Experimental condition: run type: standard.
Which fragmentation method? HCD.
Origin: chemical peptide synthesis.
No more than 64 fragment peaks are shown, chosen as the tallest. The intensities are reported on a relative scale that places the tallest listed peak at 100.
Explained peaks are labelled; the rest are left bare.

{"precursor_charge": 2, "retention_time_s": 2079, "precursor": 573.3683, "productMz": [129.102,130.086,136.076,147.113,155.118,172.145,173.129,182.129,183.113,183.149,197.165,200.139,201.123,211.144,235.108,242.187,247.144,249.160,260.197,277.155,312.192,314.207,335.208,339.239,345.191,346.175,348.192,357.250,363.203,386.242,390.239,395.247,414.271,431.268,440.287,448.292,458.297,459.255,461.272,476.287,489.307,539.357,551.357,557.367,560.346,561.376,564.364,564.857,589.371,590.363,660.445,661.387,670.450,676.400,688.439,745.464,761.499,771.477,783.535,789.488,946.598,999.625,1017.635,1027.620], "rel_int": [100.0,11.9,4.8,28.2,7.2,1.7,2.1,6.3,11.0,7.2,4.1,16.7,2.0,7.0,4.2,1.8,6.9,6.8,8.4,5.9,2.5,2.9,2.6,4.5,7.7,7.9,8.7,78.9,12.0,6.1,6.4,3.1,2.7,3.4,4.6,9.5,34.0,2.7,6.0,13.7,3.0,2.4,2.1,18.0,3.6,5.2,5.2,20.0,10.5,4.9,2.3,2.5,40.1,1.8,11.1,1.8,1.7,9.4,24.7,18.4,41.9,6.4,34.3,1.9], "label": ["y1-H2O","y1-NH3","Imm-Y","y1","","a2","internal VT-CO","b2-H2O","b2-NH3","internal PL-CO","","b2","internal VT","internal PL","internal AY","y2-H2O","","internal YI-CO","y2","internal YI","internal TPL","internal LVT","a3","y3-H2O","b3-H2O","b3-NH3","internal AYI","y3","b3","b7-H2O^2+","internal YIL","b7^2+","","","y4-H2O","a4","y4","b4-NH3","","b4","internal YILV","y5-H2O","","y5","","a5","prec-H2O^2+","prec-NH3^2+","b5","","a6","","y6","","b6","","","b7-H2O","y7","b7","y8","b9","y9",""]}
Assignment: KAYILVTPLK [99%]
Mods: none | Chemical formula: C56H96N12O13 | Theoretical neutral mass: 1144.7220 Da | Precursor error: +0.1 ppm | Intensity explained: 93% | Bond coverage: 9 of 9 | Order not shown by the fragments: none